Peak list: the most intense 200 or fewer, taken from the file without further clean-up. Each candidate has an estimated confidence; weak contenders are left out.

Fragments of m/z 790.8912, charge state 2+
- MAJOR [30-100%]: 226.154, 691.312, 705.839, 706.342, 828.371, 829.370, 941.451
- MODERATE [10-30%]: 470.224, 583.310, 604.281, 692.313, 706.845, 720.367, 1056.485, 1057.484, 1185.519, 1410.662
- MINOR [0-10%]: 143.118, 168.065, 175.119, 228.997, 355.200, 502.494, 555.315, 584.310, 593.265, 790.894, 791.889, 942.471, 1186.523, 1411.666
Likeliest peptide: AVPKEDIHSGGGGGGSR (99%)
Precursor error: -1.5 ppm | Protein match: Heterogeneous nuclear ribonucleoprotein A0 (HNRNPA0, A0A3Q2I5N9) | Protein's organism: Equus caballus
Peak labels: 143.12 = a2 | 175.12 = y1 | 226.15 = internal PK | 355.20 = internal PKE | 470.22 = internal PKED | 583.31 = internal PKEDI | 584.31 = internal PKEDI 13C | 593.27 = y13++ | 604.28 = y8 | 691.31 = y9 | 692.31 = y9 13C | 705.84 = y15++ | 706.34 = y15++ 13C | 706.85 = y15++ 13C2 | 720.37 = internal PKEDIH | 790.89 = p++ | 828.37 = y10 | 829.37 = y10 13C | 941.45 = y11 | 1056.49 = y12 | 1057.48 = y12 13C | 1185.52 = y13 | 1186.52 = y13 13C | 1410.66 = y15 | 1411.67 = y15 13C

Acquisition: The sample under study is from Equus caballus. Digest: trypsin. Fragmented using HCD.